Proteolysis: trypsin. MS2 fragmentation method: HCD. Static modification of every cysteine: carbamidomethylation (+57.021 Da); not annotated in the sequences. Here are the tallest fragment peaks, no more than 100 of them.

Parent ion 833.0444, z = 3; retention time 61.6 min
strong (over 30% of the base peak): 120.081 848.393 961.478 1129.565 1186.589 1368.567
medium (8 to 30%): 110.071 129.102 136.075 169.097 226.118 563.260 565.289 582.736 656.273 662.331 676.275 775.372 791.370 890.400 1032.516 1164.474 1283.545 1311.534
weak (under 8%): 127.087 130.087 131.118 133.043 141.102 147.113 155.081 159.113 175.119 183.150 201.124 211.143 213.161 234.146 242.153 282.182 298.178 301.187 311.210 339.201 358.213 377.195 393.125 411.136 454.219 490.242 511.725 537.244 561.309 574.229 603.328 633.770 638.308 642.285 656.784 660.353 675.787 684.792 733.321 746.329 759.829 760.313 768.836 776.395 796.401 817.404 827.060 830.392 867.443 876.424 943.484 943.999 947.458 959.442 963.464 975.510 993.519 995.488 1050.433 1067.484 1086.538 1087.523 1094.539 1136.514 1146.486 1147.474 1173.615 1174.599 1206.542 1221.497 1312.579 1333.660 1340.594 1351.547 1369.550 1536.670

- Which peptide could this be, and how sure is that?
  FGRELGDDCNFGPALGEVGEAMR
Est. probability: 99%

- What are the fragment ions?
  120.081 immonium F, 127.087 GP-CO internal, 133.043 immonium C(cam), 141.102 PA-CO internal, 155.081 GP internal, 169.097 PA internal, 175.119 y1, 226.118 GPA internal, 282.182 PAL internal, 339.201 GPAL internal, 377.195 y3, 490.242 b4, 563.260 y5, 565.289 y11 2+, 574.229 b10-NH3 2+, 582.736 b10 2+, 603.328 b5, 656.273 b11 2+, 660.353 b6, 662.331 y6, 675.787 b12-H2O 2+, 676.275 b12-NH3 2+, 684.792 b12 2+, 733.321 b13 2+, 759.829 b14-H2O 2+, 760.313 b14-NH3 2+, 768.836 b14 2+, 775.372 b7, 791.370 y7, 830.392 y8-H2O, 848.393 y8, 890.400 b8, 961.478 y9, 1032.516 y10, 1050.433 b9, 1129.565 y11, 1164.474 b10, 1186.589 y12, 1283.545 a11, 1311.534 b11, 1333.660 y13, 1351.547 b12-NH3, 1368.567 b12, 1536.670 b14